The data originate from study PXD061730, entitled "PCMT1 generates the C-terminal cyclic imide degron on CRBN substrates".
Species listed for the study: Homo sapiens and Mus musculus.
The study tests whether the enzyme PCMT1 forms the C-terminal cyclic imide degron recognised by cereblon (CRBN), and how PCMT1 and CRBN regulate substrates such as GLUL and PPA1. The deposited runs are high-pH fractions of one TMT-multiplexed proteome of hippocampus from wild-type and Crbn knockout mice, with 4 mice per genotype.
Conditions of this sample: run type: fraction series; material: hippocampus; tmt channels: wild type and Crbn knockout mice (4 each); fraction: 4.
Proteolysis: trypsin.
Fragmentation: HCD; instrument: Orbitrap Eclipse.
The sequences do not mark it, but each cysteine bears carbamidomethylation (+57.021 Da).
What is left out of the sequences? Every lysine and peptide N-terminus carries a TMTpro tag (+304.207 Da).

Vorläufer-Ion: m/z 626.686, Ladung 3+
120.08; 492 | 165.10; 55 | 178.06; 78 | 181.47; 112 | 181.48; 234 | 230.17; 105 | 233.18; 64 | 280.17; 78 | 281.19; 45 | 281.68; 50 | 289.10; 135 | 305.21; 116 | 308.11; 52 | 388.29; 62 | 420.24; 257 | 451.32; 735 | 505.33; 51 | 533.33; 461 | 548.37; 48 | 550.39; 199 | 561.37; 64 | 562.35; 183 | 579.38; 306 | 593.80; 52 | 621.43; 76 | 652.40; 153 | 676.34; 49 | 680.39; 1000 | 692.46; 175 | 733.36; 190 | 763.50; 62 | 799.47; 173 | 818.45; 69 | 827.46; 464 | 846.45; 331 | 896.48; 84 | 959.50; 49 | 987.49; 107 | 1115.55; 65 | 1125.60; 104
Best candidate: DLFFCQALQK 99%
Modified residues: only the fixed ones
Explained intensity: 72%
Cleavages seen: 9 of 9
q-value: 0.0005
Matched peaks:
  680.39 b3
  451.32 y1
  120.08 imm F
  827.46 b4
  533.33 b2
  579.38 y2
  420.24 b1
  562.35 y2-NH3
  692.46 y3
  799.47 a4
  652.40 a3
  289.10 internal-CQ
  305.21 whole tag
  987.49 b5
  1115.55 b6
  561.37 y2-H2O
  763.50 y4
  308.11 internal-FC
  505.33 a2
  281.68 y2-NH3 2+
  959.50 a5